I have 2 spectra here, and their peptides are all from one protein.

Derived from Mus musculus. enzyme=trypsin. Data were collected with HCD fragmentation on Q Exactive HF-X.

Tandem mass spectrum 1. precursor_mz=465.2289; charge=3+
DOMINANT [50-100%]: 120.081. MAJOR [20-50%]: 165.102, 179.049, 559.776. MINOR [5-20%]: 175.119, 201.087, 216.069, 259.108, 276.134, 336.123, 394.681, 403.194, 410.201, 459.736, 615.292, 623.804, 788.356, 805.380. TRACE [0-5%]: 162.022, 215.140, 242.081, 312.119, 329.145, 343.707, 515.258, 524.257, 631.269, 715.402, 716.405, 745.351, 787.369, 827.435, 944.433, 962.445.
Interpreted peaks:
y1	175.119
y6	805.380
y6^2+	403.194
y7^2+	459.736
y8^2+	524.257
y9^2+	559.776
y10^2+	623.804
b2	276.134
y6-H2O	787.369
y6-NH3	788.356
y6-NH3^2+	394.681
y10-NH3^2+	615.292
b2-NH3	259.108
int AE	201.087
int QAE	329.145
int PMMRD	631.269
Imm-F	120.081
Interpretation: FQAEIPMMRDR
Probability: 99%

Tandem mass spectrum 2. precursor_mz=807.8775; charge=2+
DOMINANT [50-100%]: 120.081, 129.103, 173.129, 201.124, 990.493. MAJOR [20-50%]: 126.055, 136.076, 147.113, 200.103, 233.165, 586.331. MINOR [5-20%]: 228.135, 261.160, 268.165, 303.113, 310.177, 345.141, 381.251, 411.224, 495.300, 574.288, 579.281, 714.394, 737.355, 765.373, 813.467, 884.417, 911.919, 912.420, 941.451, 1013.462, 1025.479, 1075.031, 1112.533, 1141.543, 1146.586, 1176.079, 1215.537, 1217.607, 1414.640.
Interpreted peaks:
y1	147.113
y2	310.177
y3	411.224
y4	574.288
y5	737.355
y6	884.417
y7	1013.462
y8	1112.533
y9	1215.537
y11	1414.640
b2	201.124
y1-H2O	129.103
a2	173.129
int AQ	200.103
int AQC	303.113
Imm-F	120.081
Imm-Y	136.076
Interpretation: TVAQCVEFYYTYK
Probability: 99%

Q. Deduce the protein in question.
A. Mitotic deacetylase associated SANT domain protein (Mideas, E9Q2I4).

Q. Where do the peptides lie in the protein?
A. FQAEIPMMRDR (721-731), TVAQCVEFYYTYK (855-867).

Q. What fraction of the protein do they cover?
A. A total of 24 of 1089 residues (2%).